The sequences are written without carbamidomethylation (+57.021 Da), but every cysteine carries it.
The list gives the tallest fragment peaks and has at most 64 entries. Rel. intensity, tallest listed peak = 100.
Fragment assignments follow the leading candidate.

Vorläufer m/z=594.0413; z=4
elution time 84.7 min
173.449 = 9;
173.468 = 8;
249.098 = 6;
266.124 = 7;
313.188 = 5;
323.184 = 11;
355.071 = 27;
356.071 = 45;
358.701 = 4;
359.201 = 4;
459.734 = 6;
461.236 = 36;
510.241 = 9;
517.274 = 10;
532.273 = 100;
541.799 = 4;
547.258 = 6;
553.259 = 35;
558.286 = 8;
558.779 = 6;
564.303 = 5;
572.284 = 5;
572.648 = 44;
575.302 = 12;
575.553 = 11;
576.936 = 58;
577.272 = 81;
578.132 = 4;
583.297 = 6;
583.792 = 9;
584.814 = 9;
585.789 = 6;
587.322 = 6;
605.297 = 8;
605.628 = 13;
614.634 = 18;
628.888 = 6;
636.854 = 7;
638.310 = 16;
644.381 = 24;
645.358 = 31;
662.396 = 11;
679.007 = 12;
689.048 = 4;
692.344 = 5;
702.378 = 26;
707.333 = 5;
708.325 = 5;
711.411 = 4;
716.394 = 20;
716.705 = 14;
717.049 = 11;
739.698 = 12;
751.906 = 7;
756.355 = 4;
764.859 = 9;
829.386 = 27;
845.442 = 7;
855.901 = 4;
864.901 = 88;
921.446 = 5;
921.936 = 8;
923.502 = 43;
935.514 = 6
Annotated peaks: -
Best candidate: unassigned
Neutral mass: 2372.136 Da

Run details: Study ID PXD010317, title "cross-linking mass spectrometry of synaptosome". The analysed material came from Mus musculus. Conditions of this sample: run type: fraction series; strain: C57BL/6; material: cerebellum; extract: synaptosome fraction; treatment: DSSO cross-linking; fraction: SCX fraction 17. The enzyme used for digestion was trypsin. Run on LTQ Orbitrap Elite, fragmented with CID.